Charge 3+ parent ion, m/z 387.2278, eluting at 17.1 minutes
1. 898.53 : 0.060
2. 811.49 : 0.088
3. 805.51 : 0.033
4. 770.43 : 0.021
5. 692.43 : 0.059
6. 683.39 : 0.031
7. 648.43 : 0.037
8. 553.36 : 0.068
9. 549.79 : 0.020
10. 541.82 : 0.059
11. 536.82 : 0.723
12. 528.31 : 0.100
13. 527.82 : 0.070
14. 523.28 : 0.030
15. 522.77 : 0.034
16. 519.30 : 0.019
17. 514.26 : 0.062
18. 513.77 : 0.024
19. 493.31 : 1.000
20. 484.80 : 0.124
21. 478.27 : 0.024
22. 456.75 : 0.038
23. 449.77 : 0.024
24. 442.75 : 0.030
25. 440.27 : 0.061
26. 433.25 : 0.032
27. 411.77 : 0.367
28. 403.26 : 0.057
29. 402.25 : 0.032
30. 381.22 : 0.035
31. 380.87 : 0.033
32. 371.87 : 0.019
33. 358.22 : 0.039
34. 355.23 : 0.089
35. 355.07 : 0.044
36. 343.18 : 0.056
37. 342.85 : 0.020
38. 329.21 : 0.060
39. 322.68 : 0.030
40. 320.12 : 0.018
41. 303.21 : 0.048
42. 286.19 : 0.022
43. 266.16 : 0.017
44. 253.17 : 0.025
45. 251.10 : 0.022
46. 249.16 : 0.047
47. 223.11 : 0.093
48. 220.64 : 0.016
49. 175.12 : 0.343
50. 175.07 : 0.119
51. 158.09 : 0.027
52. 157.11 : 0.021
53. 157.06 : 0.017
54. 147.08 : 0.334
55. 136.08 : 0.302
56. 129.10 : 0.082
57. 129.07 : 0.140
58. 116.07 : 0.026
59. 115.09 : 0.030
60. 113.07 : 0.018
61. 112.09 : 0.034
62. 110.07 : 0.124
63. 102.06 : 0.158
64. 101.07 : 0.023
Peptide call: SSYIRIHKR
Est. probability: 0.99
Calculated mass: 1158.6622 Da
Precursor mass error: -0.5 ppm
Species: Homo sapiens
Precursor neutral mass: 1158.662 Da
Assigned peaks:
110.07 → imm H
112.09 → imm R-NH3
136.08 → imm Y
147.08 → a2
157.06 → b2-H2O
157.11 → y1-H2O
158.09 → y1-NH3
175.07 → b2
175.12 → y1
220.64 → y3(2+)
223.11 → int(SY-CO)
251.10 → int(SY)
266.16 → int(HK)
286.19 → y2-NH3
303.21 → y2
320.12 → b3-H2O
329.21 → y7(3+)
355.23 → y5(2+)
358.22 → y8(3+)
403.26 → y6-NH3(2+)
411.77 → y6(2+)
433.25 → int(YIR)
440.27 → y3
484.80 → y7-NH3(2+)
493.31 → y7(2+)
527.82 → y8-H2O(2+)
528.31 → y8-NH3(2+)
536.82 → y8(2+)
553.36 → y4
692.43 → y5-NH3

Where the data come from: The sample material stems from Homo sapiens. Experimental condition: strain: HCC1143; material: cells; extract: HLA class I bound peptides (immunoprecipitation); method: Q Exactive. Fragmentation by HCD.